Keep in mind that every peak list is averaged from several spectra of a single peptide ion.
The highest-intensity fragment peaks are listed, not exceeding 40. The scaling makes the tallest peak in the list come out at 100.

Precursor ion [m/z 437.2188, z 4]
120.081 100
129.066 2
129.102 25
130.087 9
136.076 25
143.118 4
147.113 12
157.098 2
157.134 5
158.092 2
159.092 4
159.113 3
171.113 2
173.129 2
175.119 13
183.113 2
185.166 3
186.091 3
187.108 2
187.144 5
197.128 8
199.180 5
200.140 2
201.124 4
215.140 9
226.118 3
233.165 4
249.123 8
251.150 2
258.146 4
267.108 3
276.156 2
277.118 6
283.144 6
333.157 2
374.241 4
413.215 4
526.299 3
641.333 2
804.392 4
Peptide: FELFYNKYDLHEK 99%
PTMs: none
Calculated mass: 1744.8461 Da
Share of listed intensity explained: 67%
Bond coverage: 7 of 12
Taxon: Escherichia coli
Peak annotations: {"120.081": "immonium F", "136.076": "immonium Y", "129.102": "y1-H2O", "147.113": "y1", "130.087": "y1-NH3", "249.123": "a2", "277.118": "b2", "804.392": "y6", "258.146": "y2-H2O", "413.215": "y3", "526.299": "y4", "267.108": "HE internal", "251.150": "LH internal", "641.333": "y5", "276.156": "y2"}

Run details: Species of origin: Escherichia coli. Fragmented by HCD.